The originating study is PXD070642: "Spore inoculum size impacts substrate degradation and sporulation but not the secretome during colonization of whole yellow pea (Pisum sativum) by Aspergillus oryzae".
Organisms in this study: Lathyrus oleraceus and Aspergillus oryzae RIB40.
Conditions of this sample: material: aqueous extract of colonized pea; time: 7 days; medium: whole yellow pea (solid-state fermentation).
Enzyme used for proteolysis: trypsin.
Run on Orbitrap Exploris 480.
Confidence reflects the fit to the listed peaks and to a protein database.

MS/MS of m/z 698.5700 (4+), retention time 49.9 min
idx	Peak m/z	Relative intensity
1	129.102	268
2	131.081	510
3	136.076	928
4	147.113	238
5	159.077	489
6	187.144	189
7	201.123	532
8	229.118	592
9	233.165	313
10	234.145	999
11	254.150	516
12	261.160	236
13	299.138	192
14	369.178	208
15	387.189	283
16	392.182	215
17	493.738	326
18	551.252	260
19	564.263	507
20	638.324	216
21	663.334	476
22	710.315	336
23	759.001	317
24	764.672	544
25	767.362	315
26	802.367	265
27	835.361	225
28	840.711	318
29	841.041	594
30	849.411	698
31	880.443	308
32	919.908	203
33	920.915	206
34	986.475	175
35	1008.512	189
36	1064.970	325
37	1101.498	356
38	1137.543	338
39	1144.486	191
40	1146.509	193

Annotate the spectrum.
y1: 147.113
y2: 234.145
y5: 564.263
y7: 849.411
y8: 986.475
y8++: 493.738
y9: 1101.498
y9++: 551.252
y18++: 1146.509
y18+++: 764.672
y19+++: 802.367
y20+++: 840.711
b2: 159.077
b4: 387.189
b6: 663.334
b17++: 1064.970
b17+++: 710.315
y1-H2O: 129.102
b3-H2O: 254.150
b4-H2O: 369.178
a2: 131.081
internal ID-CO: 201.123
internal ID: 229.118
internal DLY: 392.182
imm(Y): 136.076
y20+++ 13C: 841.041

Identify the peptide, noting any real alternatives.
GTIDLYYQDHQENIN(+0.98)HWVSQDSK (confidence 0.98)

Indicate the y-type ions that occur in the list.
y1, y2, y5, y7, y8, y9, y18, y19 and y20.